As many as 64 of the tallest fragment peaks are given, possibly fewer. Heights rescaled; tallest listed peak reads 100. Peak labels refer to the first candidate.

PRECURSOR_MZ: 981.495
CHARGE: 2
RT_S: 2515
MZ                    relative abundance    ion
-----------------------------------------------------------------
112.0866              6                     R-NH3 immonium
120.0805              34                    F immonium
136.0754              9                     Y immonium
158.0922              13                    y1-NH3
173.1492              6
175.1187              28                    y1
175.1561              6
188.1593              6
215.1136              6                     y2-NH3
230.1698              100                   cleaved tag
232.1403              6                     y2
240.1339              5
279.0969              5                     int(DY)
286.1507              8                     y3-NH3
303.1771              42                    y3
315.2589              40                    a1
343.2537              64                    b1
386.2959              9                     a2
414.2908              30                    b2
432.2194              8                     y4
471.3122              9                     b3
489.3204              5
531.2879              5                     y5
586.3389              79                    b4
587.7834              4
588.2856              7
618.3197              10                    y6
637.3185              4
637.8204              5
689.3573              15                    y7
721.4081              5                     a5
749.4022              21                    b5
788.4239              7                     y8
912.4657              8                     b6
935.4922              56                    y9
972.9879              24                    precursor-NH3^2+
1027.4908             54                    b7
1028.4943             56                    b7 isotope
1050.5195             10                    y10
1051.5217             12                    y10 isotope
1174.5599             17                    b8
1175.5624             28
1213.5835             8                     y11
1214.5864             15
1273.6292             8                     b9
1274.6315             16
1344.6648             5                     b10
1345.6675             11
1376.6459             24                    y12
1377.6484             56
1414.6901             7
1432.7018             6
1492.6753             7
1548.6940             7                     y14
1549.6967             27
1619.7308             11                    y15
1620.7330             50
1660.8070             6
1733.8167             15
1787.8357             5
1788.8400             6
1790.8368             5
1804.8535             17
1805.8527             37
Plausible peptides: {"[+229.1629]-LAGDYYDFVASVEAGR": 0.99}
Share of listed intensity explained: 70%
Backbone bonds with an ion: 15 of 15
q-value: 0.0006

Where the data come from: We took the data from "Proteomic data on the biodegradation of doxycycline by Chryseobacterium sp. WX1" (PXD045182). Source organism: Chryseobacterium sp. P567. Recorded for this sample: strain: WX1; material: cells; time: 24 h; medium: doxycycline degradation medium. Proteins were cut into peptides with trypsin. The instrument in this experiment was Orbitrap Exploris 480; ions were fragmented by HCD.